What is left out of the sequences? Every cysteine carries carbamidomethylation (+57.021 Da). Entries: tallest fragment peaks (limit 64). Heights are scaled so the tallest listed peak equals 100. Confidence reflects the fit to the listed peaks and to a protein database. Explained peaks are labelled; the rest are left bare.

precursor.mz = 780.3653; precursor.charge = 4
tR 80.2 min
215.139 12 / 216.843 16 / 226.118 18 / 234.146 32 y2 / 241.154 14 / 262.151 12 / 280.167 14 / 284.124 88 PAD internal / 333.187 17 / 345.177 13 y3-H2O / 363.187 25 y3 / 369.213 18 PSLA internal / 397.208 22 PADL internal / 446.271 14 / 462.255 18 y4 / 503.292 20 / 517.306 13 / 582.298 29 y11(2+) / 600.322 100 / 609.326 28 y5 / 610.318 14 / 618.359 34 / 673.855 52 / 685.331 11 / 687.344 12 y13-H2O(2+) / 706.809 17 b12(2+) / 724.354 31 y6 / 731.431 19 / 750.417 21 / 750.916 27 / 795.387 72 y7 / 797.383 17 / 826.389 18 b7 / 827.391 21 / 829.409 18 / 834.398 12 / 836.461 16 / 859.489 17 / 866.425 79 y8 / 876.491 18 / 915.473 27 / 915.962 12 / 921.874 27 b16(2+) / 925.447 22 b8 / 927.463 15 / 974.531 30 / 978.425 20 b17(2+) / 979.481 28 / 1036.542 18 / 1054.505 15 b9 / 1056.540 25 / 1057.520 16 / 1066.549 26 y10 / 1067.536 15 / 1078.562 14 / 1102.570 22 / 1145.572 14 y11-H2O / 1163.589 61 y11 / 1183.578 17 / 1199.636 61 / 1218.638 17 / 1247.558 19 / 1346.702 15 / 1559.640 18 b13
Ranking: {"KSHCIAEVENDEM[Oxidation]PADLPSLAADFVESK": "98%"}
Modified residues: oxidation on M13; Formula: C132H208N34O49S2; Theoretical neutral mass: 3117.4271 Da; Intensity explained: 44%; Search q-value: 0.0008; Source protein: Albumin (ALB, P02768); Position in protein: 310-337; Taxon: Homo sapiens; Measured neutral mass: 3117.432 Da

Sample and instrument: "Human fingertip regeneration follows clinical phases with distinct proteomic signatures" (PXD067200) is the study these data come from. Biological source: Homo sapiens. Sample conditions: material: wound fluid; clinical group: fingertip amputation wound; treatment: silicone finger cap. The sample was digested using trypsin. Run on Q Exactive HF.